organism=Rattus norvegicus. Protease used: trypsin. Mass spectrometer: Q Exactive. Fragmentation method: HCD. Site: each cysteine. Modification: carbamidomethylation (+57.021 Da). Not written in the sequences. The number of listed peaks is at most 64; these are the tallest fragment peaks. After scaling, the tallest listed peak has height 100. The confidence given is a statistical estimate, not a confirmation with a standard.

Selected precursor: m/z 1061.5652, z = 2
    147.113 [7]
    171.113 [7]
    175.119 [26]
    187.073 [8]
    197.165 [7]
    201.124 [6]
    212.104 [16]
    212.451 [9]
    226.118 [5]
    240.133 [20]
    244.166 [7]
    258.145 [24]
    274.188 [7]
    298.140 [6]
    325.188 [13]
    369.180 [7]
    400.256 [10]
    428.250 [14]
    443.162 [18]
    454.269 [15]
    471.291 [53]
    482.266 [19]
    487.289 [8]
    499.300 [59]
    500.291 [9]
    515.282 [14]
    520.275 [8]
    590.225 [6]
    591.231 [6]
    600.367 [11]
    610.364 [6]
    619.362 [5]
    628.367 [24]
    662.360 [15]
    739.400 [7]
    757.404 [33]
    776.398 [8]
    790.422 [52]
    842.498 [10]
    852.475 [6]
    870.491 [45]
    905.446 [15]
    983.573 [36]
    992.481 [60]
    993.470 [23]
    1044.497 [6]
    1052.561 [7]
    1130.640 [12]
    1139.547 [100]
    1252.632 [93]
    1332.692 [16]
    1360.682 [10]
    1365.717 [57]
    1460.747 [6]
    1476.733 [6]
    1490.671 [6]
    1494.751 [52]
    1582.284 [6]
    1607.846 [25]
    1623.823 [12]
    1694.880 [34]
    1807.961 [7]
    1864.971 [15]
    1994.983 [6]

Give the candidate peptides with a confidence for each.
KEGLSLEILFSDQYPQVR - firm, 99%

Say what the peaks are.
171.113 internal GL, 175.119 y1+, 187.073 internal EG, 201.124 internal LS, 226.118 internal PQ, 240.133 b2-H2O+, 258.145 b2+, 274.188 y2+, 298.140 b3-NH3+, 325.188 internal PQV, 400.256 a4+, 428.250 b4+, 482.266 y4-NH3+, 487.289 a5+, 499.300 y4+, 515.282 b5+, 600.367 a6+, 610.364 b6-H2O+, 628.367 b6+, 662.360 y5+, 739.400 b7-H2O+, 757.404 b7+, 790.422 y6+, 842.498 a8+, 852.475 b8-H2O+, 870.491 b8+, 905.446 y7+, 983.573 b9+, 992.481 y8+, 1052.561 parent-H2O++, 1130.640 b10+, 1139.547 y9+, 1252.632 y10+, 1332.692 b12+, 1365.717 y11+, 1460.747 b13+, 1476.733 y12-H2O+, 1494.751 y12+, 1607.846 y13+, 1623.823 b14+, 1694.880 y14+, 1807.961 y15+, 1864.971 y16+

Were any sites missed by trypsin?
Number missed: 1, directly after K1.

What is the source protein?
Lysoplasmalogenase TMEM86B (Tmem86b, A0ABK0LUH4), residues 5 to 22.

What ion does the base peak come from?
Peak m/z 1139.547 -> y9+: the last 9 residues (FSDQYPQVR), charge 1+.